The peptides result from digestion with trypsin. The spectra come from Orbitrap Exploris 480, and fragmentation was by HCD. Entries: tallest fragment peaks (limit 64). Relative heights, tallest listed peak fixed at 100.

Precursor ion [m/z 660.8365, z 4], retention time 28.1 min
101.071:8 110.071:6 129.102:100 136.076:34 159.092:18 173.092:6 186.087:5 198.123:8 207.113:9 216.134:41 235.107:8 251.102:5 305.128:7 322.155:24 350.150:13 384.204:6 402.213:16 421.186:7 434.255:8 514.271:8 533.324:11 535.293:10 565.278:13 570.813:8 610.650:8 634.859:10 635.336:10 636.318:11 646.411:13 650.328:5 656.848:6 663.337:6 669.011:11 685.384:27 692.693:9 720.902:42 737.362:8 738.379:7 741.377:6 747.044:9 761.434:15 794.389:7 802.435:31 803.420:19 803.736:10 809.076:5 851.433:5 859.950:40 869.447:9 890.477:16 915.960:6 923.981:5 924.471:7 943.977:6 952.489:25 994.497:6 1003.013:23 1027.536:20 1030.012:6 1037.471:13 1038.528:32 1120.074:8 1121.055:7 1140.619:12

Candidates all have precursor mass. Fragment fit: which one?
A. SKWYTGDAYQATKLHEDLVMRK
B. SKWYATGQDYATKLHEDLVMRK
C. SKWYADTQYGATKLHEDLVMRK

Candidate B. b and y ions with a match: 20 for A, 30 for B and 23 for C.

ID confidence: firm, 99%
Fragment assignments:
- y1-18, 129.102
- y12^2, 720.902
- b2, 216.134
- y14^2, 859.950
- immonium Y, 136.076
- y18^2, 1038.528
- y13^2, 802.435
- y11^2, 685.384
- y16^2, 952.489
- internal WY-28, 322.155
- y17^2, 1003.013
- y8, 1027.536
- immonium W, 159.092
- y7, 890.477
- b3, 402.213
- y6, 761.434
- y5, 646.411
- b4, 565.278
- internal WY, 350.150
- b9, 1037.471
- y9, 1140.619
- y17^3, 669.011
- y4, 533.324
- b5, 636.318
- y13^3, 535.293
- y10^2, 634.859
- y19^3, 747.044
- internal YA-28, 207.113
- y18^3, 692.693
- b6, 737.362
- y8^2, 514.271
- y3, 434.255
- y9^2, 570.813
- b2-18, 198.123
- immonium Q, 101.071
- internal YA, 235.107
- internal WYA, 421.186
- b7, 794.389
- y16-17^2, 943.977
- immonium H, 110.071
- y17-17^2, 994.497
- b3-18, 384.204
- y18-17^2, 1030.012
- internal AT, 173.092
- y15^2, 923.981
- internal GQ, 186.087
- y14-17^2, 851.433
- y20^3, 809.076